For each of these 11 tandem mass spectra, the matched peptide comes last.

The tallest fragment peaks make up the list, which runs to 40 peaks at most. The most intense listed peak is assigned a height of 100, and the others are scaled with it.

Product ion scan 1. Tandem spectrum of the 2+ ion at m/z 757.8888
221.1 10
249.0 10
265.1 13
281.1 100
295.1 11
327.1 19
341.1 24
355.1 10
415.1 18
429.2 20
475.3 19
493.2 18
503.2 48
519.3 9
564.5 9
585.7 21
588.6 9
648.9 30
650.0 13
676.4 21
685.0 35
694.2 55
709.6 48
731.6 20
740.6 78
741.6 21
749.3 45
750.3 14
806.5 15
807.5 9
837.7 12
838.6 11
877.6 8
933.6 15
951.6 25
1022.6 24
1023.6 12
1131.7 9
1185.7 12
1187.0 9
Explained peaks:
y7	709.6
y8 +K	837.7
y9 +N	951.6
y10 +A	1022.6
y11 +Y	1185.7
b4	493.2
b7 +ANK	806.5
b13²⁺	685.0
y9-H2O	933.6
b4-H2O	475.3
parent-H2O²⁺	749.3
b7 13C	807.5
y10 13C	1023.6
First choice: SNKYANKPAEGHAK
P(correct): 0.99

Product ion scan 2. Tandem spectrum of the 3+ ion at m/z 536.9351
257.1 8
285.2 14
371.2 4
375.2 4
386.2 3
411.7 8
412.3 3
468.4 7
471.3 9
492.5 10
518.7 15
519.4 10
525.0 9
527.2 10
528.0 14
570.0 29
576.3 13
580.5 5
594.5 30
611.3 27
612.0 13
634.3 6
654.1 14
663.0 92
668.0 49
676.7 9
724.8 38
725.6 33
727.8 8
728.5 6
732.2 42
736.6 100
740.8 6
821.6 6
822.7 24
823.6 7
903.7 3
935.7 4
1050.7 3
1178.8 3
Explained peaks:
y9²⁺	570.0
y10²⁺ +E	634.3
y11²⁺ +G	663.0
y12²⁺ +F	736.6
b2 +HF	285.2
b4 +GE	471.3
b6²⁺ +NR	371.2
b8²⁺ +LE	492.5
b10²⁺ +GF	594.5
b11²⁺ +F	668.0
b12²⁺ +Q	732.2
y11-H2O²⁺ or y11-NH3²⁺	654.1
First choice: HFGENRLEGFFQK
P(correct): 0.99

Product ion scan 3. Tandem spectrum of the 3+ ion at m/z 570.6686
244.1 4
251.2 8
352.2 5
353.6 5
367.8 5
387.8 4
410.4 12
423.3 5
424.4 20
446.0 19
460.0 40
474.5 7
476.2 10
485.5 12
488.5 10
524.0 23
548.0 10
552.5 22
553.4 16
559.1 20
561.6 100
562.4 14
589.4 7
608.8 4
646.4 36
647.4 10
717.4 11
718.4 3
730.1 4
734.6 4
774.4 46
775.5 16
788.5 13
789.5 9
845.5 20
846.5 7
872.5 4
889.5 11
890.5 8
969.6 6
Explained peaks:
y4	476.2
y5 +I	589.4
y6 +G	646.4
y7 +A	717.4
y8 +G	774.4
y8²⁺	387.8
y9 +A	845.5
y9²⁺	423.3
b12²⁺	561.6
b7-H2O	734.6
b8-H2O²⁺	424.4
b9-H2O²⁺	460.0
b10-H2O²⁺	488.5
b11-H2O²⁺	524.0
b12-H2O²⁺	552.5
b15-H2O²⁺	730.1
y6 13C	647.4
y7 13C	718.4
y8 13C	775.5
y9 13C	846.5
First choice: EAKKPVVLAGAGINQSK
P(correct): 0.90

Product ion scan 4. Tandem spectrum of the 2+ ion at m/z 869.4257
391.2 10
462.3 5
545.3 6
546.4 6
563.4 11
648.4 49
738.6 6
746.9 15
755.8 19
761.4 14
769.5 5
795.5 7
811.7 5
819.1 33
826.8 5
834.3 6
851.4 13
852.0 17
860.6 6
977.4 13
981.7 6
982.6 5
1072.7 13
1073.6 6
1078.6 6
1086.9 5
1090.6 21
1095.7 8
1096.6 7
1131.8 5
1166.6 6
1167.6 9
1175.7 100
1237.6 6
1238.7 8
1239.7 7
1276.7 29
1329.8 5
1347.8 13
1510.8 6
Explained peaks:
y5	648.4
y9	1078.6
y10 +P	1175.7
y11 +T	1276.7
y12 +A	1347.8
y13 +Y	1510.8
y13²⁺	755.8
b3 +NLY	391.2
b4 +A	462.3
b5 +T	563.4
b10	1090.6
y12-H2O	1329.8
y13-H2O²⁺	746.9
b5-H2O	545.3
b10-H2O	1072.7
y6 or b7	761.4
y8 or b9	977.4
parent-H2O²⁺	860.6
First choice: NLYATPTSELPFDNR
P(correct): 0.99

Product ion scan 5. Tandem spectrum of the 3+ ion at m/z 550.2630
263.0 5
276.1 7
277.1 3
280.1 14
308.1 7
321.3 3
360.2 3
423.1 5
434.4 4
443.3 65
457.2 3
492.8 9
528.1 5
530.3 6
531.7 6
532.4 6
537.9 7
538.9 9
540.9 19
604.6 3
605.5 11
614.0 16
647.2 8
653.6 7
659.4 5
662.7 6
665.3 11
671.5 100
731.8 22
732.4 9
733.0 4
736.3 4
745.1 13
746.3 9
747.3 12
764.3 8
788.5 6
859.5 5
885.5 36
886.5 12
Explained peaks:
y4	530.3
y5 +E	659.4
y6 +E	788.5
y7 +P	885.5
y7²⁺	443.3
y8²⁺ +V	492.8
y10²⁺ +QN	614.0
y11²⁺ +D	671.5
y12²⁺ +F	745.1
b2 +C[Carbamidomethyl]F	308.1
b3 +D	423.1
b5 +QN	665.3
b6 +V	764.3
y9-H2O²⁺	540.9
b5-H2O	647.2
b6-NH3	747.3
a2	280.1
y7 13C	886.5
First choice: C[Carbamidomethyl]FDQNVPEEINRK
P(correct): 0.99

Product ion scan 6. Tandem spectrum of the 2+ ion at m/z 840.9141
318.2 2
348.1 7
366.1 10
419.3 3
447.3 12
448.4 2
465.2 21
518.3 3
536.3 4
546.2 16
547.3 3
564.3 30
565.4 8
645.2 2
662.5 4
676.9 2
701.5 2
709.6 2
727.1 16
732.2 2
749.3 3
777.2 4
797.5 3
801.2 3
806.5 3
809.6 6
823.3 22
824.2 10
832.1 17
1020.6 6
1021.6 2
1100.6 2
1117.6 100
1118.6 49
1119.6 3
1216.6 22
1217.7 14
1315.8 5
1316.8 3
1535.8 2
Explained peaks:
y6	662.5
y10	1020.6
y11 +P	1117.6
y12 +V	1216.6
y13 +V	1315.8
y14²⁺ +H	727.1
b3 +EVH	366.1
b4 +V	465.2
b5 +V	564.3
y11-NH3	1100.6
b3-H2O	348.1
b4-H2O	447.3
b5-H2O	546.2
a5	536.3
parent-H2O²⁺	832.1
b4-H2O 13C	448.4
b5-H2O 13C	547.3
b5 13C	565.4
y10 13C	1021.6
y11 13C	1118.6
y12 13C	1217.7
y13 13C	1316.8
First choice: EVHVVPGDADNSQSVK
P(correct): 0.90

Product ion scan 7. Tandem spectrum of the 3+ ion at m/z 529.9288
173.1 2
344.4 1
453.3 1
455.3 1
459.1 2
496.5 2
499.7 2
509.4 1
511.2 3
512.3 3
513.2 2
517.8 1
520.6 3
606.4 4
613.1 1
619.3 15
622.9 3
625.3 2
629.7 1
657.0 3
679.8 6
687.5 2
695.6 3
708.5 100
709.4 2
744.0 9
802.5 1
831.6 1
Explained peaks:
y4	459.1
y10²⁺	606.4
y11²⁺ +F	679.8
y12²⁺ +G	708.5
y13²⁺ +A	744.0
b6	622.9
First choice: TAGFDMYDLDLAKK
P(correct): 0.99

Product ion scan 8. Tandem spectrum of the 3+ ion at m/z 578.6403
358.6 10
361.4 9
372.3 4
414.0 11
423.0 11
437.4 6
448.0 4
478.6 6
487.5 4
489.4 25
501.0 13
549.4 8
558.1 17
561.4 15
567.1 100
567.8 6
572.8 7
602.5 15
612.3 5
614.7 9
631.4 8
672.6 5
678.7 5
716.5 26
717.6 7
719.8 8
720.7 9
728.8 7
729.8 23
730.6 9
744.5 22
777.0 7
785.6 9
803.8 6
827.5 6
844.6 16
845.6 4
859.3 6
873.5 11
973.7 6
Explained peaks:
y3 +TLK	361.4
y4 +Q	489.4
y5 +I	602.5
y6 +N	716.5
y7 +Q	844.6
y7²⁺	423.0
y8 +E	973.7
y8²⁺	487.5
y11²⁺ +KEI	672.6
y13²⁺ +FD	803.8
b9²⁺	567.1
y7-NH3	827.5
y7-H2O²⁺	414.0
b5-NH3	631.4
b6-NH3	744.5
b7-NH3	873.5
b8-H2O²⁺	501.0
b13-H2O²⁺	785.6
y6 13C	717.6
y7 13C	845.6
First choice: QFDKEIEQNIQTLK
P(correct): 0.99

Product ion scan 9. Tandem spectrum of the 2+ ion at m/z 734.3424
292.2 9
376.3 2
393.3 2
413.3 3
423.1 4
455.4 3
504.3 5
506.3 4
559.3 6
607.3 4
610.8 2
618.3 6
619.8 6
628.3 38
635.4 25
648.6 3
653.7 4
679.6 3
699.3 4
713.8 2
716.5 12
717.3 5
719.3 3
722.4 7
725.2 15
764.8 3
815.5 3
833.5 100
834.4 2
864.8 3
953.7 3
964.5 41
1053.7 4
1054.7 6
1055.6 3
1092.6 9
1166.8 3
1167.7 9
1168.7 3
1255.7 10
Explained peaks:
y4	506.3
y7 +PTE	833.5
y8 +M	964.5
y9 +Q	1092.6
y10 +Y	1255.7
y10²⁺	628.3
b3 +LVY	376.3
b4 +Q	504.3
y6-NH3	719.3
a5	607.3
y5 or b5	635.4
parent-H2O²⁺	725.2
y7 13C	834.4
First choice: LVYQMPTEDESR
P(correct): 0.99

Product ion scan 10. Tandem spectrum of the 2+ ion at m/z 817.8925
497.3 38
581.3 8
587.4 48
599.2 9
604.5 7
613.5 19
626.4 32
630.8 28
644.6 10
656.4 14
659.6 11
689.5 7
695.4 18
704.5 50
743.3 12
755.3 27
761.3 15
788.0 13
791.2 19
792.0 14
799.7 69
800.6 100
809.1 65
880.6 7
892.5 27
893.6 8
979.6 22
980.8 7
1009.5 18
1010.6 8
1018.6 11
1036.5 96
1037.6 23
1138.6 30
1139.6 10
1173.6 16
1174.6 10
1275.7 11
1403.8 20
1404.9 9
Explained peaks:
y4	497.3
y5 +E	626.4
y6 +E	755.3
y7 +H	892.5
y8 +S	979.6
y9 +G	1036.5
y10 +H	1173.6
y10²⁺	587.4
y11²⁺ +S	630.8
y12²⁺ +F	704.5
b5	599.2
b6 +G	656.4
b7 +S	743.3
b8 +H	880.6
b9 +E	1009.5
b10 +E	1138.6
b11 +H	1275.7
b12 +K	1403.8
y9-H2O	1018.6
y12-H2O²⁺	695.4
b5-H2O	581.3
parent-H2O²⁺	809.1
y7 13C	893.6
y8 13C	980.8
b9 13C	1010.6
y9 13C	1037.6
b10 13C	1139.6
y10 13C	1174.6
b12 13C	1404.9
First choice: LNFSHGSHEEHKGR
P(correct): 0.99

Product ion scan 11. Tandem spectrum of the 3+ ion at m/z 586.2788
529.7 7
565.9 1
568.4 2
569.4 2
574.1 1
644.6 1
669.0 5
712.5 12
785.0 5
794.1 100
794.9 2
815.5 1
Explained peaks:
y11²⁺	669.0
y12²⁺ +S	712.5
y13²⁺ +Y	794.1
y13-H2O²⁺	785.0
First choice: AVYSFMAMMEQIHAK
P(correct): 0.90

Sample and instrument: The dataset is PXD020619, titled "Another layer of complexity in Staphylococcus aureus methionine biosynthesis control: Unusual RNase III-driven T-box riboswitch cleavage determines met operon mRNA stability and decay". This one is from Staphylococcus aureus subsp. aureus str. Newman. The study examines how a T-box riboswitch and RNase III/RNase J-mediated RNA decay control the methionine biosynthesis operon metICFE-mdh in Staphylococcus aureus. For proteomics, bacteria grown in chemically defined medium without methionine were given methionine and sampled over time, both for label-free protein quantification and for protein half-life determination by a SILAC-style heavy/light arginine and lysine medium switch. Enzyme: trypsin. Fragment masses are of low resolution, good to about 0.5 m/z.